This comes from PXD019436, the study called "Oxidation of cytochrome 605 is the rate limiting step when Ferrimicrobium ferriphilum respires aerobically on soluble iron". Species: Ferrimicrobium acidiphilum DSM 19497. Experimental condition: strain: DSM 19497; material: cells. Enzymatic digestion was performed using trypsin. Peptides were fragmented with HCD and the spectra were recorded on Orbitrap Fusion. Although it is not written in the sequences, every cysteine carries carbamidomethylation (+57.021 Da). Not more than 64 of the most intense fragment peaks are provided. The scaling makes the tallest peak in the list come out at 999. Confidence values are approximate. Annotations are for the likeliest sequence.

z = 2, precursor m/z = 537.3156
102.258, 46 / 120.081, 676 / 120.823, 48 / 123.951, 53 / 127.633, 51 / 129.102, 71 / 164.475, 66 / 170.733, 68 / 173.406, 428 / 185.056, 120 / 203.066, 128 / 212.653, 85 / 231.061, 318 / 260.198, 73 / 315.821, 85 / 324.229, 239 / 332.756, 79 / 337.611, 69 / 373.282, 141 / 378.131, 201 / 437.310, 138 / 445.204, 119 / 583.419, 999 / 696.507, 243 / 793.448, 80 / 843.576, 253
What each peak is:
m/z 260.198: y2 +IK
m/z 373.282: y3 +L
m/z 583.419: y5 +PI
m/z 696.507: y6 +L
m/z 843.576: y7 +F
m/z 231.061: b2 +DD
m/z 378.131: b3 +F
m/z 129.102: y1-H2O
m/z 203.066: a2
m/z 324.229: int LPI
m/z 437.310: int LPIL
m/z 120.081: F immonium
Best candidate: DDFLPILIK (99%)
PTMs: none
Monoisotopic mass: 1072.6168 Da
Mass error: -0.2 ppm
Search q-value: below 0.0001
Source protein: UvrABC system protein B (uvrB1, A0A0D8FYE7)
Position in protein: 306-314
Measured neutral mass: 1072.617 Da
Stretches of unproven order: P5-I6, I8-K9